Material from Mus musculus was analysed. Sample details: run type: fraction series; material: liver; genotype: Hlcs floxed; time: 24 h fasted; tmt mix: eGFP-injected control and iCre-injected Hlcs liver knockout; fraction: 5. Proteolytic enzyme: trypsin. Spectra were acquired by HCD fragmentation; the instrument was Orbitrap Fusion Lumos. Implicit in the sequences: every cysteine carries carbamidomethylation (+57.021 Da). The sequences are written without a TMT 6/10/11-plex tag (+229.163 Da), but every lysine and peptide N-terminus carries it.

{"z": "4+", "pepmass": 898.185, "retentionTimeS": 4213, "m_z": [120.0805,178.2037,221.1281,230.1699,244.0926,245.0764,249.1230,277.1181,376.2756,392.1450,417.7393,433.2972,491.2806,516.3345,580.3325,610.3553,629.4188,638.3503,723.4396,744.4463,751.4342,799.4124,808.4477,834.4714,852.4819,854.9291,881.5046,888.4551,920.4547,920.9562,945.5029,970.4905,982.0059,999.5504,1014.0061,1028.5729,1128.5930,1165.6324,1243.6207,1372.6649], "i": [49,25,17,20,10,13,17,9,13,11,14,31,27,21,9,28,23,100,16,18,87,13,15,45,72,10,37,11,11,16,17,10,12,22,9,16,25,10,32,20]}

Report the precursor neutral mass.
The value is 3588.711 Da, the product of (m/z − 1.00728) and 4.

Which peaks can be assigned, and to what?
y1 +K 376.2756 | y2 +G 433.2972 | y3 +M(ox) 580.3325 | y5 +DI 808.4477 | y6 +H 945.5029 | b3 +GFG 491.2806 | b4 +F 638.3503 | b5 +I 751.4342 | b6 +T 852.4819 | b7 +F 999.5504 | b8 +E 1128.5930 | b9 +D 1243.6207 | b10 +E 1372.6649 | y3-CH4SO 516.3345 | y4-CH4SO 629.4188 | y5-CH4SO 744.4463 | y6-CH4SO 881.5046 | y7-CH4SO 1028.5729 | y8-CH4SO 1165.6324 | b6-H2O 834.4714 | a4 610.3553 | a5 723.4396 | int. TF-CO 221.1281 | int. DQ 244.0926 | int. ED 245.0764 | int. TF 249.1230 | int. FE 277.1181 | int. FED 392.1450 | imm(F) 120.0805 | whole tag 230.1699

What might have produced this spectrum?
GFGFITFEDEQSVDQAVNM(ox)HFHDIM(ox)GK
ID confidence: 0.99
Close rivals: none

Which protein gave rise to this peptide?
DAZ-associated protein 1 (Dazap1, Q9JII5), residues 155 to 181.

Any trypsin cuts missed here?
The peptide contains none.

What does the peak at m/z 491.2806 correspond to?
m/z 491.2806 is identified as b3, representing the first 3 residues (GFG), charge 1+.

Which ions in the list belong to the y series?
y1, y2, y3, y5 and y6.